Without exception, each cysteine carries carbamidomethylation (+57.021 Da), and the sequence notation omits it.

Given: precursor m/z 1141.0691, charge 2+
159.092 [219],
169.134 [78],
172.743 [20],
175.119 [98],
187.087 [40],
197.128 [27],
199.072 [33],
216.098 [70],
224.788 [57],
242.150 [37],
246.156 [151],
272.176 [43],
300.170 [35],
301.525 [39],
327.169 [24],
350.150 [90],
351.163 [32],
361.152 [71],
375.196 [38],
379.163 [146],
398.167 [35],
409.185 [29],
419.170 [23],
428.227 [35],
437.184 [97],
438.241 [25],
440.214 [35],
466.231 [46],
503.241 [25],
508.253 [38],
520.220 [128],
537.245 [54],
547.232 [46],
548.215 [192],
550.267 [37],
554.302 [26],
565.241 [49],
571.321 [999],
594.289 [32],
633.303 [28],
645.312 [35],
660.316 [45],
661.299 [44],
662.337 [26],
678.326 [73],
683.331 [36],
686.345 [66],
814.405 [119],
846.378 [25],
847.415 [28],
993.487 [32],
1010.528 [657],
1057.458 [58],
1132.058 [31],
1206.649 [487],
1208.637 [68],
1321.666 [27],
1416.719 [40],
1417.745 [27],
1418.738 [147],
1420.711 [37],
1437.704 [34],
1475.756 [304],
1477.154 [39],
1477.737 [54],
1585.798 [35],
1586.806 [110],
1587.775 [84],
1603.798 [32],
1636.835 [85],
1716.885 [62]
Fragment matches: imm(W) at 159.092 | internal PV-CO at 169.134 | y1 at 175.119 | internal PV at 197.128 | b2-NH3 at 199.072 | b2 at 216.098 | internal LQ at 242.150 | y2 at 246.156 | internal WL-CO at 272.176 | internal WL at 300.170 | internal YW at 350.150 | a3 at 351.163 | b3-H2O at 361.152 | y3 at 375.196 | b3 at 379.163 | internal QGPD at 398.167 | internal SYW-H2O at 419.170 | internal WLQ at 428.227 | internal SYW at 437.184 | internal PVGAD at 440.214 | a4 at 537.245 | b4-H2O at 547.232 | b4-NH3 at 548.215 | internal SYWL at 550.267 | b4 at 565.241 | y5 at 571.321 | b5-H2O at 660.316 | b5-NH3 at 661.299 | b5 at 678.326 | y6 at 686.345 | y8 at 814.405 | b7-NH3 at 846.378 | y10 at 1010.528 | p-H2O++ at 1132.058 | y12 at 1206.649 | y13 at 1321.666 | y14 at 1418.738 | y15 at 1475.756 | y16-H2O at 1585.798 | y16 at 1603.798 | y17 at 1716.885
Call: QSYWLQGPDPVPVGADPVEAR
Probability: 99%
Could also be: -
Modified residues: none; Elemental formula: C103H153N27O32; Calculated monoisotopic mass: 2280.1175 Da; Share of listed intensity explained: 78%; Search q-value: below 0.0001; Observed mass: 2280.124 Da

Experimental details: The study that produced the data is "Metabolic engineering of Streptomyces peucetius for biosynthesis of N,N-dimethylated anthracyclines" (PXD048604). This sample is of Streptomyces peucetius subsp. caesius origin. Digestion: trypsin. MS/MS on Q Exactive HF, fragmentation by HCD.